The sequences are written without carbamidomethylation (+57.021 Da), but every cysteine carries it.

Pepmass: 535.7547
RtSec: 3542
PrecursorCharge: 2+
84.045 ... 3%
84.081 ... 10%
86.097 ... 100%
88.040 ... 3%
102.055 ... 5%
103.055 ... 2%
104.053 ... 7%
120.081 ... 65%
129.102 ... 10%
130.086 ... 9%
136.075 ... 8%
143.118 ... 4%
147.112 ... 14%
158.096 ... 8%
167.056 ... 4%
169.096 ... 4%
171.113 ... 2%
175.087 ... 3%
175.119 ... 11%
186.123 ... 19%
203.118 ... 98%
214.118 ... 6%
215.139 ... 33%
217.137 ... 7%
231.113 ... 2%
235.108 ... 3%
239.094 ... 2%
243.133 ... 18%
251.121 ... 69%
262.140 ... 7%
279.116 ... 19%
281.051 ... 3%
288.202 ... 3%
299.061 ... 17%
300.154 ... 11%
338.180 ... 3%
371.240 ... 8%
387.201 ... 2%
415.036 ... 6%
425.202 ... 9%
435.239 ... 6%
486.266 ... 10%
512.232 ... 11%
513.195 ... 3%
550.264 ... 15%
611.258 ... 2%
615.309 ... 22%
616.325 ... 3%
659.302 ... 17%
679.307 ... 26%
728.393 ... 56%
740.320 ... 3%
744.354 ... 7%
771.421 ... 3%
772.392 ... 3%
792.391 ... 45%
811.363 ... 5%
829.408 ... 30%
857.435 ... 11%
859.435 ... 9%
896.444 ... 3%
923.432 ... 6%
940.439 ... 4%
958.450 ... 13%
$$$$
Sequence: FMLEDM(+15.99)IR (99%)
Modified residues: oxidation on M6; Chemical formula: C46H75N11O14S2; Theoretical neutral mass: 1069.4936 Da; Precursor mass error: +1.1 ppm; Bond coverage: 7 of 7; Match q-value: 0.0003; Protein match: Endopeptidase PepO (pepO, D8DYM9); Precursor neutral mass: 1069.495 Da
Fragment annotation:
84.045	immonium E-H2O
86.097	immonium L/I
88.040	immonium D
102.055	immonium E
104.053	immonium M
120.081	immonium F
175.119	y1
251.121	a2
279.116	b2
288.202	y2
371.240	y3-CH4SO
435.239	y3
486.266	y4-CH4SO
550.264	y4
615.309	y5-CH4SO
679.307	y5
728.393	y6-CH4SO
792.391	y6
859.435	y7-CH4SO
923.432	y7
Likely interfering peptide: IEGIFSYDK (2+), giving y1 147.112, b2 243.133, y2 262.140, b3 300.154, y3 425.202, y4 512.232, y5 659.302, y7 829.408, y8 958.450

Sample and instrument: The sample under study is from Segatella baroniae B14. Prevotella bryantii B14 was grown anaerobically with or without monensin (ethanol vehicle control) and sampled over 72 h for label-free proteomics. The design compares monensin-treated and control cultures across time points, with triplicate cultures. Conditions of this sample: strain: B14; material: cells; medium: M2-B. Proteolysis was carried out with trypsin. Spectra from Q Exactive HF, fragmentation method HCD.